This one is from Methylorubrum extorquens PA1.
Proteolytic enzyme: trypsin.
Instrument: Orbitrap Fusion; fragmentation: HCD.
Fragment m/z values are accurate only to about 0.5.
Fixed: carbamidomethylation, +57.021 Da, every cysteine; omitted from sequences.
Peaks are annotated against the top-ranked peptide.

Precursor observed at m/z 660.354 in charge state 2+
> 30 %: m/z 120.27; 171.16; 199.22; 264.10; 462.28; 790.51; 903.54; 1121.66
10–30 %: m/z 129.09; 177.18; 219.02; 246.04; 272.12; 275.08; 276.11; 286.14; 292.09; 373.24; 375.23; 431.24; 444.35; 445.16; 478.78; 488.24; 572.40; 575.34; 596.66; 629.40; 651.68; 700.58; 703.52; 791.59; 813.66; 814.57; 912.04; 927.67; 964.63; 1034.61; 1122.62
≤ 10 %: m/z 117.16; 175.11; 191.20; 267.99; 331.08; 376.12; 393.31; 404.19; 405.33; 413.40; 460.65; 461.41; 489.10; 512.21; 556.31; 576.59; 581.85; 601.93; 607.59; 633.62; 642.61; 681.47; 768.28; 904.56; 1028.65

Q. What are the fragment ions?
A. 175.11 [y1], 276.11 [y2], 405.33 [y3], 462.28 [y4], 575.34 [y5], 703.52 [y6], 790.51 [y7], 903.54 [y8], 1034.61 [y9], 1121.66 [y10], 199.22 [b2], 286.14 [b3], 171.16 [a2], 651.68 [precursor-H2O^2+], 791.59 [y7 M+1], 904.56 [y8 M+1], 1122.62 [y10 M+1]

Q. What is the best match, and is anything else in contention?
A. VVSMLSQLGETR, probability 0.99

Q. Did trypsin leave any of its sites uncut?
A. There are none.

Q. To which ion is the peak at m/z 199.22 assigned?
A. m/z: 199.22 | Ion: b2 | Description: the first 2 residues (VV), charge 1+

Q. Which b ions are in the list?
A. b2 and b3.

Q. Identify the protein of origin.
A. Squalene--hopene cyclase (shc, A0A1S1NYH7), residues 479 to 490.